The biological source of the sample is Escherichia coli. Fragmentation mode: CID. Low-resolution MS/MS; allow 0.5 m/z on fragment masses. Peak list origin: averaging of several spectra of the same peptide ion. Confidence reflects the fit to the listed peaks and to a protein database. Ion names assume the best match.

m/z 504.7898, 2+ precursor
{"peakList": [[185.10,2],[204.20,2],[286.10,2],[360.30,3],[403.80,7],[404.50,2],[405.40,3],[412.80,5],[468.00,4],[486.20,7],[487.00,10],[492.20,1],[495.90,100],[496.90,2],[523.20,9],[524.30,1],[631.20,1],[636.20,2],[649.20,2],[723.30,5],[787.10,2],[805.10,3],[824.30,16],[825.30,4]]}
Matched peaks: {"y2": 204.20, "y4": 360.30, "y5": 523.20, "y6": 636.20, "y7": 723.30, "y8": 824.30, "y8 2+": 412.80, "b2": 185.10, "b5": 486.20, "b6": 649.20, "y8-H2O 2+": 403.80, "b5-H2O": 468.00, "parent-H2O 2+": 495.90, "y5 13C": 524.30, "y8 13C": 825.30}
Peptide call: ALTSIYGVGK, probability 99%
Formula: C46H77N11O14
Share of listed intensity explained: 87%
From protein: Small ribosomal subunit protein uS13 (rpsM, P0A7S9)
Location: 18-27
Residues whose order the peaks leave open: A1-L2, G7-V8, G9-K10